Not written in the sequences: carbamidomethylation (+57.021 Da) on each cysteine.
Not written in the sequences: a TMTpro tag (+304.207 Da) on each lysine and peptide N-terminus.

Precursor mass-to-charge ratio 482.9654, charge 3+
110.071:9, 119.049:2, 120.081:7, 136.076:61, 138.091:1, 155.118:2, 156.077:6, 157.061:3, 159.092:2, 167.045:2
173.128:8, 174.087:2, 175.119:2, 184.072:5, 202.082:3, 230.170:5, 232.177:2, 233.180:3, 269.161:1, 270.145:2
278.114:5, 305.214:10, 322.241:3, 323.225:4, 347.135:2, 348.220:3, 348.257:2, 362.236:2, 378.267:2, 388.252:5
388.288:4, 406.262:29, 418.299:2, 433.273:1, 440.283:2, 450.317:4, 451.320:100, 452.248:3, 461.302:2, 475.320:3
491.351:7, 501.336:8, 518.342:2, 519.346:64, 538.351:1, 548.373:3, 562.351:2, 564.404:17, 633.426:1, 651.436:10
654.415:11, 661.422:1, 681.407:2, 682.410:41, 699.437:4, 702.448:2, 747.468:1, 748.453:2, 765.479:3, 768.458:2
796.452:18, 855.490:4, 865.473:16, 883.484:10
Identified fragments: {"y1": 451.320, "y2": 564.404, "y3": 651.436, "y4": 765.479, "b1": 406.262, "b2": 519.346, "b3": 682.410, "b4": 796.452, "b5": 883.484, "y3-H2O": 633.426, "y4-H2O": 747.468, "y4-NH3": 748.453, "b2-H2O": 501.336, "b5-H2O": 865.473, "a1": 378.267, "a2": 491.351, "a3": 654.415, "a4": 768.458, "a5": 855.490, "internal NS-CO": 174.087, "internal NS-H2O": 184.072, "internal NS": 202.082, "internal YN": 278.114, "imm. Y": 136.076, "intact tag": 305.214}
Suggested sequence: TLYNSIK
Assignment confidence: 99%
Lower-ranked matches: none
PTMs: only the fixed ones; Bond coverage: 6 of 6; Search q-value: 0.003; Protein: Pleckstrin and Sec7 domain containing 2 (Psd2, A0ABK0L6K1); Position in protein: 514-520

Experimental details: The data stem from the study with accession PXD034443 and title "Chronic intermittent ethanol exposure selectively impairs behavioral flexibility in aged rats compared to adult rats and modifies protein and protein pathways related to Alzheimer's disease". Material from Rattus norvegicus was analysed. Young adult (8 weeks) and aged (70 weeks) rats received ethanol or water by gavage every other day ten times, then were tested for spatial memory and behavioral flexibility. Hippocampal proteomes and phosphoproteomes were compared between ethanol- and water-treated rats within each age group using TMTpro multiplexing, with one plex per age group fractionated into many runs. The sample was digested using trypsin. Source instrument: Q Exactive HF.